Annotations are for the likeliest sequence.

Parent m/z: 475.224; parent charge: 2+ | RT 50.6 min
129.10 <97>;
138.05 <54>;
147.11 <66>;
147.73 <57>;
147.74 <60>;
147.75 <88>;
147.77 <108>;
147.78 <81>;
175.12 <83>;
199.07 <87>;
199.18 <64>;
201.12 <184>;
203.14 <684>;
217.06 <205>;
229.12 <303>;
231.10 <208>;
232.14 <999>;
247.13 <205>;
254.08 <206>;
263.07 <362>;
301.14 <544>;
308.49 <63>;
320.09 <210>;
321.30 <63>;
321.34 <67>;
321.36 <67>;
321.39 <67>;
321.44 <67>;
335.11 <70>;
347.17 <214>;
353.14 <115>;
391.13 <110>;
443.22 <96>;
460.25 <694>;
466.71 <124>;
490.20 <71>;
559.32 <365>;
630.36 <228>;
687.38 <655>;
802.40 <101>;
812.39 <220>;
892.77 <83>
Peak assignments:
175.12 y1
199.07 b2-64
201.12 int LD-28
229.12 int LD
232.14 y2
263.07 b2
320.09 b3
347.17 y3
391.13 b4
443.22 y4-17
460.25 y4
466.71 parent-17^2
490.20 b5
559.32 y5
630.36 y6
687.38 y7
802.40 y8
Peptide: M[+15.9949]DGAVLDGR (high)
Chemical formula: C37H64N12O15S; Species: Homo sapiens; Observed mass: 948.433 Da; Cleavage: one end was not made by the enzyme

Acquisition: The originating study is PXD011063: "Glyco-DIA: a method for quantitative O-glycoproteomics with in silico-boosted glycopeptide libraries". Organism(s): Homo sapiens. Recorded for this sample: material: serum; depletion: top 12 abundant proteins depleted; extract: Jacalin lectin enrichment (T/Tn glycopeptides), high-pH fractionated. Protease: trypsin. The instrument in this experiment was Orbitrap Fusion; ions were fragmented by HCD.